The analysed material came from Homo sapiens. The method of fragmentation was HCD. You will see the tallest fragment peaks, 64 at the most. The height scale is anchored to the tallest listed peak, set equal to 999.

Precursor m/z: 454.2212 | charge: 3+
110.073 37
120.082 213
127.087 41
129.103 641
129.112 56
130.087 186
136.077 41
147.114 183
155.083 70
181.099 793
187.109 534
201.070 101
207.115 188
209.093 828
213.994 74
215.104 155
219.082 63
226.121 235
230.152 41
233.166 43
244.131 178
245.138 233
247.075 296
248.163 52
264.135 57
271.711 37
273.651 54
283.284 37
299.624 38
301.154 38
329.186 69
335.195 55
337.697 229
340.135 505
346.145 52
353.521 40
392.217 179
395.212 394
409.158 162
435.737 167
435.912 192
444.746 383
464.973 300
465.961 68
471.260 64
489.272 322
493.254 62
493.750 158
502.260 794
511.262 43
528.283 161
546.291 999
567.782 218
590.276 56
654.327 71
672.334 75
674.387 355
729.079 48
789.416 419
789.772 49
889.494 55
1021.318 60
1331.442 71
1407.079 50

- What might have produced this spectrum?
  EPMDVDKGPGSTK, 0.99

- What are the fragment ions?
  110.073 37 unknown
120.082 213 unknown
127.087 41 internal-GP-CO
129.103 641 y_1-H2O
129.112 56 unknown
130.087 186 y_1-NH3
136.077 41 unknown
147.114 183 y_1
155.083 70 internal-GP
181.099 793 unknown
187.109 534 internal-DV-CO
201.070 101 unknown
207.115 188 unknown
209.093 828 b_2-H2O
213.994 74 unknown
215.104 155 internal-DV
219.082 63 internal-MD-CO
226.121 235 unknown
230.152 41 y_2-H2O
233.166 43 unknown
244.131 178 internal-DK
245.138 233 y_5^2
247.075 296 internal-MD
248.163 52 y_2
264.135 57 unknown
271.711 37 unknown
273.651 54 y_6^2
283.284 37 unknown
299.624 38 unknown
301.154 38 internal-DKG
329.186 69 y_7-NH3^2
335.195 55 y_3
337.697 229 y_7^2
340.135 505 b_3-H2O
346.145 52 internal-MDV
353.521 40 unknown
392.217 179 y_4
395.212 394 y_8^2
409.158 162 unknown
435.737 167 y_9-H2O^2
435.912 192 unknown
444.746 383 y_9^2
464.973 300 unknown
465.961 68 unknown
471.260 64 y_5-H2O
489.272 322 y_5
493.254 62 y_10-H2O^2
493.750 158 y_10-NH3^2
502.260 794 y_10^2
511.262 43 unknown
528.283 161 y_6-H2O
546.291 999 y_6
567.782 218 y_11^2
590.276 56 unknown
654.327 71 unknown
672.334 75 unknown
674.387 355 y_7
729.079 48 unknown
789.416 419 y_8
789.772 49 unknown
889.494 55 unknown
1021.318 60 unknown
1331.442 71 unknown
1407.079 50 unknown

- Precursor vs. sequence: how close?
  The deviation from the calculated m/z of 454.2186 is +5.7 ppm.